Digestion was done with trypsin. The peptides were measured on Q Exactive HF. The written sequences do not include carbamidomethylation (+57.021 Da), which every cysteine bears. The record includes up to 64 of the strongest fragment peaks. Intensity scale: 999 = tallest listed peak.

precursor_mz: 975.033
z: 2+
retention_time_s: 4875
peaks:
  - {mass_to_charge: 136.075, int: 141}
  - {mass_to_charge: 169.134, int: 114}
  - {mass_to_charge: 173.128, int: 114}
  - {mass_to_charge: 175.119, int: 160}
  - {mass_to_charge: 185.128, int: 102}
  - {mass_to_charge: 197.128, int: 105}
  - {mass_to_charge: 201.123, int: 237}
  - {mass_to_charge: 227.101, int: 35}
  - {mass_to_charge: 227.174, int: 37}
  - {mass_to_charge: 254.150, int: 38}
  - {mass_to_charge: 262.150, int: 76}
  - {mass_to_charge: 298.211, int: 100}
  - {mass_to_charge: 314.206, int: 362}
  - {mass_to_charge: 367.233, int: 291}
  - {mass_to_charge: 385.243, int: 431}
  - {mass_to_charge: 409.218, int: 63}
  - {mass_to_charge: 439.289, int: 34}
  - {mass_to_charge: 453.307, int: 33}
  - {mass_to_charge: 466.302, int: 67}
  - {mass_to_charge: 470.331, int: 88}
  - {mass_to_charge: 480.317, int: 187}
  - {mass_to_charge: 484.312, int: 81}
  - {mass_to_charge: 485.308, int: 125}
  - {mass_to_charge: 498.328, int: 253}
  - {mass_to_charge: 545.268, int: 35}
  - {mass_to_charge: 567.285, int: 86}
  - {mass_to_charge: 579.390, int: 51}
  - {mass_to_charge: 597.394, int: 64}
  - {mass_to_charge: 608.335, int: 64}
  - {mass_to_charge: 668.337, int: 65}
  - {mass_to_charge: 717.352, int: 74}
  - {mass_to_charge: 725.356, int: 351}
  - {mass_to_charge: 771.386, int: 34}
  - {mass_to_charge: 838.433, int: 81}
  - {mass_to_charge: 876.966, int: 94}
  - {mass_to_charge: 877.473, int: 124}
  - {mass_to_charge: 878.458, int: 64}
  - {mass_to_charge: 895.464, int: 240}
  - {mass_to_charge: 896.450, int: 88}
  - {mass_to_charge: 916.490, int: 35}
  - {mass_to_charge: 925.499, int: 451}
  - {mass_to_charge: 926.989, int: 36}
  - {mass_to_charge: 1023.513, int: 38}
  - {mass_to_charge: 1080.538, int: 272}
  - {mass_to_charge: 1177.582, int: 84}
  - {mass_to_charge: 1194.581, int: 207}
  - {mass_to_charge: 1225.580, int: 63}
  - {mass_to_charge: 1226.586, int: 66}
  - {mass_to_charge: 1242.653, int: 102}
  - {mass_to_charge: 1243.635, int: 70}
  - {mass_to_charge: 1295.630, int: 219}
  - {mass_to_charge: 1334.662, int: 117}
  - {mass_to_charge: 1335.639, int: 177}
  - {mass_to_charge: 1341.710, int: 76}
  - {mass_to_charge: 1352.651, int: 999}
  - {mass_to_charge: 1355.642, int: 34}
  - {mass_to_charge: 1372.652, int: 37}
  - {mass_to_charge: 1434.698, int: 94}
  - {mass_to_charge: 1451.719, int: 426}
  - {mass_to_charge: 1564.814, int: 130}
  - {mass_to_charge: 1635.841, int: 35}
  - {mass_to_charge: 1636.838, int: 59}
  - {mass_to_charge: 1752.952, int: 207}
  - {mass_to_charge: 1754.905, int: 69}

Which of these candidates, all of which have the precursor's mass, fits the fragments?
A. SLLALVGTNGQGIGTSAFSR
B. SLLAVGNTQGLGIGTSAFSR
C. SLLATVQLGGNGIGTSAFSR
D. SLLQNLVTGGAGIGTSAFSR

A
Matching the b and y ions to the spectrum gives 21 for A, 14 for B, 13 for C and 13 for D.

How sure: 90%
Fragment matches: 173.128 a2 | 175.119 y1 | 185.128 int. LA | 201.123 b2 | 227.174 int. LL | 262.150 y2 | 298.211 int. LLA | 314.206 b3 | 367.233 b4-H2O | 385.243 b4 | 409.218 y3 | 470.331 a5 | 480.317 b5-H2O | 498.328 b5 | 567.285 y5 | 579.390 b6-H2O | 597.394 b6 | 668.337 y6 | 717.352 y15-H2O 2+ | 725.356 y7 | 838.433 y8 | 895.464 y9 | 1023.513 y10 | 1080.538 y11 | 1194.581 y12 | 1295.630 y13 | 1352.651 y14 | 1434.698 y15-NH3 | 1451.719 y15 | 1564.814 y16 | 1635.841 y17 | 1636.838 y17 M+1